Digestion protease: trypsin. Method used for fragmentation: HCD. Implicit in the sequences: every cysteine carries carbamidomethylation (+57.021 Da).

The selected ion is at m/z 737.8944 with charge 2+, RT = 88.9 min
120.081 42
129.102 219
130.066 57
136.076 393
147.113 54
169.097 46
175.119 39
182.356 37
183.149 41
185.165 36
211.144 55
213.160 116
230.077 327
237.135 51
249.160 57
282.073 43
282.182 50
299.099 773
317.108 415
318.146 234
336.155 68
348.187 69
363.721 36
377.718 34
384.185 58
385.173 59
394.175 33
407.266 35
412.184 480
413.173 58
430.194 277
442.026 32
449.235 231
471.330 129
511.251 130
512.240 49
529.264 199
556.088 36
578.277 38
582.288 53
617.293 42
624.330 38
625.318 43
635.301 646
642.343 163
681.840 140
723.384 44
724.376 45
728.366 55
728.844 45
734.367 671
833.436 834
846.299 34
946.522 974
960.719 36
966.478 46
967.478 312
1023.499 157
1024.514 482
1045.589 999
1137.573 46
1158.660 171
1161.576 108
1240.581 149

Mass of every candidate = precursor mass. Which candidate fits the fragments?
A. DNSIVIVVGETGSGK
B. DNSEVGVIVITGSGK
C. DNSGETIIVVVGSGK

A: DNSIVIVVGETGSGK. Matching b and y ions: 15 for A, 6 for B and 5 for C.

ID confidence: confident
Matched peaks: {"y1": 147.113, "y4": 348.187, "y5": 449.235, "y6": 578.277, "y7": 635.301, "y8": 734.367, "y9": 833.436, "y10": 946.522, "y11": 1045.589, "y12": 1158.660, "b2": 230.077, "b3": 317.108, "b4": 430.194, "b5": 529.264, "b6": 642.343, "y1-H2O": 129.102, "y7-H2O": 617.293, "b3-H2O": 299.099, "b4-H2O": 412.184, "b5-H2O": 511.251, "b5-NH3": 512.240, "b6-H2O": 624.330, "b6-NH3": 625.318, "int(IV-CO)": 185.165, "int(IV)": 213.160}